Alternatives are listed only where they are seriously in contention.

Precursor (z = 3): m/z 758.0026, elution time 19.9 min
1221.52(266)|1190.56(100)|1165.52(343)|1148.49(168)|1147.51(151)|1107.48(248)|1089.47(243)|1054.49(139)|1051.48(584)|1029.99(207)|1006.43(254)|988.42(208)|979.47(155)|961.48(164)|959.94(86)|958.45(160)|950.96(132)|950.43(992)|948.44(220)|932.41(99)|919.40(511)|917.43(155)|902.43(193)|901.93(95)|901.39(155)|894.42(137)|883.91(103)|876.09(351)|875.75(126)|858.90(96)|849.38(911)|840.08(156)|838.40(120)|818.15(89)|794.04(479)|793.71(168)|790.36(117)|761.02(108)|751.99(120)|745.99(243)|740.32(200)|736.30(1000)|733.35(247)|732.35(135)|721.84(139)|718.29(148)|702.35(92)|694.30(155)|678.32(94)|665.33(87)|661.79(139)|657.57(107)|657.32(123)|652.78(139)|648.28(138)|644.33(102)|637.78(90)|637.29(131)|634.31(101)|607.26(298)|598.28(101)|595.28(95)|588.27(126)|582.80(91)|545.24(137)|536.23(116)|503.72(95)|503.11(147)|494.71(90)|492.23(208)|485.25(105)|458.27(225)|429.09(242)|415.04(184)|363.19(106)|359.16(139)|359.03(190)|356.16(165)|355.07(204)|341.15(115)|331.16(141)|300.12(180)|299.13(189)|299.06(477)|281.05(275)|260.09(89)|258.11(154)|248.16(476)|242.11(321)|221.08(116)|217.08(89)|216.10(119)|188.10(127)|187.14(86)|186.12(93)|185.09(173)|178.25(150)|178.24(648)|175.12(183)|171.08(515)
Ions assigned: {"188.10": "int TN-CO", "216.10": "int TN", "217.08": "int ES", "248.16": "y2", "260.09": "b3", "331.16": "a4", "341.15": "b4-H2O", "359.16": "b4", "363.19": "y3", "492.23": "y4", "494.71": "b10-H2O^2", "503.72": "b10^2", "545.24": "b11-H2O^2", "598.28": "b6-H2O", "607.26": "y5", "652.78": "b13-H2O^2", "661.79": "b13^2", "718.29": "y6-H2O", "736.30": "y6", "751.99": "precursor-H2O^3", "790.36": "b8", "849.38": "y7", "901.39": "b9-H2O", "919.40": "b9", "932.41": "y8-H2O", "950.43": "y8", "988.42": "b10-H2O", "1006.43": "b10", "1051.48": "y9", "1089.47": "b11-H2O", "1107.48": "b11", "1147.51": "y10-H2O", "1148.49": "y10-NH3", "1165.52": "y10", "1221.52": "b12"}
Potential peptides:
- SDGVKESSESTNTTIEDEDTK: almost certain
Mods: none
Elemental formula: C89H146N24O45
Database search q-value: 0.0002
Protein match: Calcium/calmodulin-dependent protein kinase type II subunit alpha (CAMK2A, Q9UQM7)
Taxon: Homo sapiens
Order not fixed by the main ion series: S1-G3, K5-S8, T20-K21

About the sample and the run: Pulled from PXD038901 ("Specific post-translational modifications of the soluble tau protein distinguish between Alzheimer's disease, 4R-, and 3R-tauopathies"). Organism(s): Homo sapiens. The proteins were cleaved with trypsin. The spectra come from Orbitrap Fusion Lumos, and fragmentation was by HCD.